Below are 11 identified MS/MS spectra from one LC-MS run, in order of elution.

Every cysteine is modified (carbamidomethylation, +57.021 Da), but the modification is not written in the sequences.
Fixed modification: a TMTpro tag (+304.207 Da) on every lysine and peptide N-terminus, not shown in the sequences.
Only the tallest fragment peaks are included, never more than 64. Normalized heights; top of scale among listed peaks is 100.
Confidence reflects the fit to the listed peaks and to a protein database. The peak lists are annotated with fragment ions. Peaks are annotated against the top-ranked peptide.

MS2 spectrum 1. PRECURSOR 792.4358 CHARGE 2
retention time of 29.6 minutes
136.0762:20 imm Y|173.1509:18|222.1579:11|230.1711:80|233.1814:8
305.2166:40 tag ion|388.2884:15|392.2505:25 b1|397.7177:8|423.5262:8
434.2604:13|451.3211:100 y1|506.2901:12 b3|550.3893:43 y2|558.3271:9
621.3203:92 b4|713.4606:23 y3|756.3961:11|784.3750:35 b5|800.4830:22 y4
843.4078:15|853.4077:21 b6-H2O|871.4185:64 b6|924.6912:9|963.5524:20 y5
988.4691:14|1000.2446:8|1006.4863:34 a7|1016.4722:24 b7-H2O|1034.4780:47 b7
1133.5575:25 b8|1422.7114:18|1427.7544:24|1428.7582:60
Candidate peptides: {"SGGDYSYVK": "very strong, 99%"}
Bonds covered: 7 of 8 | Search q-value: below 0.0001 | Order taken from the database: none

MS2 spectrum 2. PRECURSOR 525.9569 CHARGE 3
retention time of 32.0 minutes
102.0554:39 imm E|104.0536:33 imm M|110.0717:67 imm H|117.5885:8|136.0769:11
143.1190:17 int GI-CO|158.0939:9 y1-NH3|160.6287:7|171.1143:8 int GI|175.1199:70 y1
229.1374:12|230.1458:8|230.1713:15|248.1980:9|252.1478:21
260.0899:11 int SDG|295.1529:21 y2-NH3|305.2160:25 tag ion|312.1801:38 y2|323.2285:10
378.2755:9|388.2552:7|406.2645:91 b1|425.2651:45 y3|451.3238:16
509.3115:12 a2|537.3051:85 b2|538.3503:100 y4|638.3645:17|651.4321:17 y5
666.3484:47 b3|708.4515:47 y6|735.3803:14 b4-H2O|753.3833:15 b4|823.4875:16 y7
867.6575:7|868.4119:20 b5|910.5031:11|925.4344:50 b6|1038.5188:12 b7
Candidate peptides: {"TMESDGILLHR": "very strong, 99%"}
Bonds covered: 10 of 10 | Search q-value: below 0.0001 | Order taken from the database: none

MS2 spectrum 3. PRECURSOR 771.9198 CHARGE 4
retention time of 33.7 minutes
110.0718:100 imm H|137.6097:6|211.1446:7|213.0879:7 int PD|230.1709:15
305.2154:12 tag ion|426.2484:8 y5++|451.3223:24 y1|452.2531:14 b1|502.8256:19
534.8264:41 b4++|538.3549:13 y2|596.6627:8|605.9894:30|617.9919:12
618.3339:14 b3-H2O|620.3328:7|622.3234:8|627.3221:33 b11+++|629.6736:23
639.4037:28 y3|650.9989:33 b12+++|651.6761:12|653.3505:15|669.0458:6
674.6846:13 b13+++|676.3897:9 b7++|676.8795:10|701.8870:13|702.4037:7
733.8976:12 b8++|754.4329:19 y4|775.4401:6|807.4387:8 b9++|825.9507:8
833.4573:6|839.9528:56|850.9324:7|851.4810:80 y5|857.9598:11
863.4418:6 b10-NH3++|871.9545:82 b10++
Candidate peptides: {"M[+15.9949]PSKPGEDFEHAALVPDTSK": "very strong, 99%"}
Bonds covered: 14 of 19 | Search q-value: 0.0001 | Order taken from the database: P2-K4, P5-E7, L14-V15

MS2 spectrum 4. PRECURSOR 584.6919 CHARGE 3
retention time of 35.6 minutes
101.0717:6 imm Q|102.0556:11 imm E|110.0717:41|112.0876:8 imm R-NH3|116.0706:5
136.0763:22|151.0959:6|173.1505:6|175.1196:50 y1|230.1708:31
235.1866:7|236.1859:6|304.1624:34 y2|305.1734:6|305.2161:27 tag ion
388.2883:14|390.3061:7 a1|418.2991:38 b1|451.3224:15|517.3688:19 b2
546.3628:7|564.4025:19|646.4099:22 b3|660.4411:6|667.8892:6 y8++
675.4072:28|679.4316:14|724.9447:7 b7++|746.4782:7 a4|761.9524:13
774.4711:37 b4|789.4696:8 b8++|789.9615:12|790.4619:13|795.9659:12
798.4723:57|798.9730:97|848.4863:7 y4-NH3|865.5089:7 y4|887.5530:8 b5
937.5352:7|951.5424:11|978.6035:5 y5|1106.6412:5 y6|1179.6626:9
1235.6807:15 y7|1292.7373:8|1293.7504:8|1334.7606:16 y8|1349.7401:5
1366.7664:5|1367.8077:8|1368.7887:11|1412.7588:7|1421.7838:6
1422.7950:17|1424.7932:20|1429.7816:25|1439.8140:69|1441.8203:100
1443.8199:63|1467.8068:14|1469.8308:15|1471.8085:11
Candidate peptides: {"LVEQLKEER": "very strong, 99%"}
Bonds covered: 7 of 8 | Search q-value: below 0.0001 | Order taken from the database: K6-E7

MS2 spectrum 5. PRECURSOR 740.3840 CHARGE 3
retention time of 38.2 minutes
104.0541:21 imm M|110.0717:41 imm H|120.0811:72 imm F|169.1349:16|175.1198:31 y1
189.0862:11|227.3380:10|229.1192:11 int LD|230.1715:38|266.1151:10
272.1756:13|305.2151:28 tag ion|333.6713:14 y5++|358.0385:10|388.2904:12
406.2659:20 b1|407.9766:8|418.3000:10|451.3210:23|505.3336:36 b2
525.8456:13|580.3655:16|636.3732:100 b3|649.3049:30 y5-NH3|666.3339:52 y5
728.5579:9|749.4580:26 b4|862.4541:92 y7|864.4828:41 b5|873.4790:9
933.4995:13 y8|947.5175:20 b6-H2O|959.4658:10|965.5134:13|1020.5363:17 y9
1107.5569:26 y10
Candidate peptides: {"TVMLDTFSSAPVPQHER": "strong, 90%"}
Bonds covered: 11 of 16 | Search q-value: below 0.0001 | Order taken from the database: T6-F7, P11-V12, P13-E16

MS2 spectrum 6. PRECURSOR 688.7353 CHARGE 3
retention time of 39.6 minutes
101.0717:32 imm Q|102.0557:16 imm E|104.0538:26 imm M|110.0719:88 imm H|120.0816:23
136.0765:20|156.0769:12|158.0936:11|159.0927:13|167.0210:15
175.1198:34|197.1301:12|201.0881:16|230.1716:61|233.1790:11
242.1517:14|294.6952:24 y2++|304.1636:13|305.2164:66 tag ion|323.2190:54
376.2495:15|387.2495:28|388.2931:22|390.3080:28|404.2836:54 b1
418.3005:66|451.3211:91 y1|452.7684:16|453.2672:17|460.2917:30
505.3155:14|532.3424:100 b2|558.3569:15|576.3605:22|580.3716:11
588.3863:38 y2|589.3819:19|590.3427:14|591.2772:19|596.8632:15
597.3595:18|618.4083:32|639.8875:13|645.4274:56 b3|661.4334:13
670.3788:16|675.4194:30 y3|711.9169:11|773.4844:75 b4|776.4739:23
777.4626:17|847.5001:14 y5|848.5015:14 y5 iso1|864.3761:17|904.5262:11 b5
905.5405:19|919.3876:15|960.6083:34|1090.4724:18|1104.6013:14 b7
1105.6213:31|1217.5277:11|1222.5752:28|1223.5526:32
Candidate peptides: {"VQLQMAELATSHK": "very strong, 99%"}
Bonds covered: 10 of 12 | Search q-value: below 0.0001 | Order taken from the database: A6-E7, A9-T10

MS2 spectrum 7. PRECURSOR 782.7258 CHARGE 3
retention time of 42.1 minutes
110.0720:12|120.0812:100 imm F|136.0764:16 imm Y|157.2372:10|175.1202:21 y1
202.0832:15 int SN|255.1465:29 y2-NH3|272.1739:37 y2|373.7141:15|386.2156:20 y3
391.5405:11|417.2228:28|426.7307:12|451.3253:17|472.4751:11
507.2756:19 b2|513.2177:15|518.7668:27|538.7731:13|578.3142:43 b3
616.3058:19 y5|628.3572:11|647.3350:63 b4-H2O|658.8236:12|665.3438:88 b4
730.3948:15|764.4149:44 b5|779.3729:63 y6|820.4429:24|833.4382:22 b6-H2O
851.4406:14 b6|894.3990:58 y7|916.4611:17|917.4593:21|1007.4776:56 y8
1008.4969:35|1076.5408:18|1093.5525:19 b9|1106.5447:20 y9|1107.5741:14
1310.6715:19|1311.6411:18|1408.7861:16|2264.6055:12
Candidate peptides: {"SDASVSNAGFVIDYTENPR": "very strong, 99%"}
Bonds covered: 14 of 18 | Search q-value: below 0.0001 | Order taken from the database: S1-D2, N7-G9, T15-E16

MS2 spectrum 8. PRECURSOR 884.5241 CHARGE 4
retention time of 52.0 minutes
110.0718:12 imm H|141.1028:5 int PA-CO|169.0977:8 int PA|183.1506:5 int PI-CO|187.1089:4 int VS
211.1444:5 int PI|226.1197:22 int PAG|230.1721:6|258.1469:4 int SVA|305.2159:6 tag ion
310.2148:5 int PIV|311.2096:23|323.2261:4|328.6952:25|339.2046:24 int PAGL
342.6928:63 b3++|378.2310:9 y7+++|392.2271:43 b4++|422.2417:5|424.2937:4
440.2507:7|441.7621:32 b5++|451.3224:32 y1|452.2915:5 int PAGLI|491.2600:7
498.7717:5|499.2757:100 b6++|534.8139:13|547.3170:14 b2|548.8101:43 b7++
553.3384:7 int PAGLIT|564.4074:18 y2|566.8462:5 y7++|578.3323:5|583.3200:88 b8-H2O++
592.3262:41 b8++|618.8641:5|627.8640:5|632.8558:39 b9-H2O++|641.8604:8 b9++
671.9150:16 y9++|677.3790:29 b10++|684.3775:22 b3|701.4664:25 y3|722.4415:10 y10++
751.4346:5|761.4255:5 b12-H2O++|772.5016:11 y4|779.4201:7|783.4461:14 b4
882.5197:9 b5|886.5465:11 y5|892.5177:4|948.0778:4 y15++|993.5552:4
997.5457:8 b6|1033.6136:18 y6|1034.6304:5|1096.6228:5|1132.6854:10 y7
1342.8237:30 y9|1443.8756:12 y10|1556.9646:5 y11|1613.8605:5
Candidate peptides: {"QNHVVDVSVAVSTPAGLITPIVFNAHIK": "strong, 90%"}
Bonds covered: 20 of 27 | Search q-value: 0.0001 | Order taken from the database: Q1-N2, V11-T13, P14-L17, P20-I21

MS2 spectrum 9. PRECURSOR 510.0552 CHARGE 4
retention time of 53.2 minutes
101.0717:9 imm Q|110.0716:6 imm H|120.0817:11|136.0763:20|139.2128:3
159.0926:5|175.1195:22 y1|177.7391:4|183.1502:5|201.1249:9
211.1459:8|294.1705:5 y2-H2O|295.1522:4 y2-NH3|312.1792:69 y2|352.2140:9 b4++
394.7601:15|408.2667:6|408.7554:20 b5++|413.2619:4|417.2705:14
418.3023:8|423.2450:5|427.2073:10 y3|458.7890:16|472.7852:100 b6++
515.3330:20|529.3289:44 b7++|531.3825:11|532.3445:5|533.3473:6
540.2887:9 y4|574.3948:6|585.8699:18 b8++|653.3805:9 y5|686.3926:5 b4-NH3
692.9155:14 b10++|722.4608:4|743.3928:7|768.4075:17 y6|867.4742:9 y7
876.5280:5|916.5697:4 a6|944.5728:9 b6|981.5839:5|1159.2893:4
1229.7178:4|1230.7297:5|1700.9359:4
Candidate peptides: {"RQGGIQLLVDLLDHR": "very strong, 99%"}
Bonds covered: 11 of 14 | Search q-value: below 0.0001 | Order taken from the database: R1-G4

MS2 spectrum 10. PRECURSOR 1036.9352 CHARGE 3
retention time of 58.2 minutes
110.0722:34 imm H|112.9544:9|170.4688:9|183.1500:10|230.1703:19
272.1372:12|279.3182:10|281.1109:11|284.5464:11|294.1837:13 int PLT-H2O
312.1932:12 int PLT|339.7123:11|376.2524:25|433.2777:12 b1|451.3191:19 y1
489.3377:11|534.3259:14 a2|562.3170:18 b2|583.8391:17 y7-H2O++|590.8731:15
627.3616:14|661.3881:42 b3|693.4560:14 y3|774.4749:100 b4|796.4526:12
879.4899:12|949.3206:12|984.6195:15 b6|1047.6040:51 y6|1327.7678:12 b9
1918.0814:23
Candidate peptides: {"QEVLPLTLELEILEHPQEELK": "strong, 90%"}
Bonds covered: 9 of 20 | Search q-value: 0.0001 | Order taken from the database: P5-L6, T7-E9, L10-H15, P16-E18, E19-L20

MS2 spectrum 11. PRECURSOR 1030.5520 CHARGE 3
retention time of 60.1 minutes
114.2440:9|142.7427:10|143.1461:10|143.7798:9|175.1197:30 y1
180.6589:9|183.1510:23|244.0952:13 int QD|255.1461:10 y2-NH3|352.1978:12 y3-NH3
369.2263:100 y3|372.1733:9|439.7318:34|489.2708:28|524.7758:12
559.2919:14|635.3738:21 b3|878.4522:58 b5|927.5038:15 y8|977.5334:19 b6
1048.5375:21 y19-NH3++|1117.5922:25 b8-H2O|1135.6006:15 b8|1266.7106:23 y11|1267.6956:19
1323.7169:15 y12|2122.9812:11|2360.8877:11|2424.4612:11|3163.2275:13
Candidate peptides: {"TTQQDVASLLEEFGPIESINMIPPR": "strong, 90%"}
Bonds covered: 9 of 24 | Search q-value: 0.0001 | Order taken from the database: T1-Q3, Q4-D5, A7-S8, L9-F13, P15-E17, S18-I22

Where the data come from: Sample organism: Mus musculus. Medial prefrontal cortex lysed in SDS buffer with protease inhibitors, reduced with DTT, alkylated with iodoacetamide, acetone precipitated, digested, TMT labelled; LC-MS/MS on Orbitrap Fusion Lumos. Sample conditions: material: medial prefrontal cortex. Proteins were proteolysed with trypsin. Instrument of acquisition: Orbitrap Fusion Lumos.